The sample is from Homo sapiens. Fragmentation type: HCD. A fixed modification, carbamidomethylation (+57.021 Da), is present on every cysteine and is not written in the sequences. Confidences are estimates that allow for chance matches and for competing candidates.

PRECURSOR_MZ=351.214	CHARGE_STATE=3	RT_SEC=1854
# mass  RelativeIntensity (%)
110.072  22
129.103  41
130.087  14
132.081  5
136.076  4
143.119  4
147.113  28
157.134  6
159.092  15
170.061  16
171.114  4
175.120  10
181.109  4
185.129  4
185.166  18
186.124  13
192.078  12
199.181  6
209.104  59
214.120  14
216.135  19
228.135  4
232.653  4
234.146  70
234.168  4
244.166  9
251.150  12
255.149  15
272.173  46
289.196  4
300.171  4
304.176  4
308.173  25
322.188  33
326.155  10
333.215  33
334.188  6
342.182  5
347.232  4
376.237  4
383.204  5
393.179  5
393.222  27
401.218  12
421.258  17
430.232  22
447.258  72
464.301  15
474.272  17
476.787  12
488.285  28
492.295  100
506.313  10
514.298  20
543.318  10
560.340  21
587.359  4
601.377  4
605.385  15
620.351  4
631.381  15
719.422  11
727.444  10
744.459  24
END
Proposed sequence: VAHLAINVSK
Confidence: 99%
Lower-ranked matches: nothing close
Modified residues: none | Elemental formula: C47H82N14O13 | From protein: Glutathione S-transferase 3, mitochondrial (MGST3, O14880) | Residues: 22-31 | Order not shown by the fragments: none
Annotation: Imm-H (110.072), y1-H2O+ (129.103), y1-NH3+ (130.087), a2+ (143.119), y1+ (147.113), LA-CO internal (157.134), b2+ (171.114), AH-CO internal (181.109), LA internal (185.129), NV-CO internal (186.124), AH internal (209.104), NV internal (214.120), y2-H2O+ (216.135), IN internal (228.135), y2+ (234.146), HL internal (251.150), b3+ (308.173), AHL internal (322.188), y3+ (333.215), b4+ (421.258), y4-NH3+ (430.232), y4+ (447.258), a5+ (464.301), y9++ (476.787), b5+ (492.295), y5-NH3+ (543.318), y5+ (560.340), b6+ (605.385), y6+ (631.381), b7+ (719.422), y7-NH3+ (727.444), y7+ (744.459)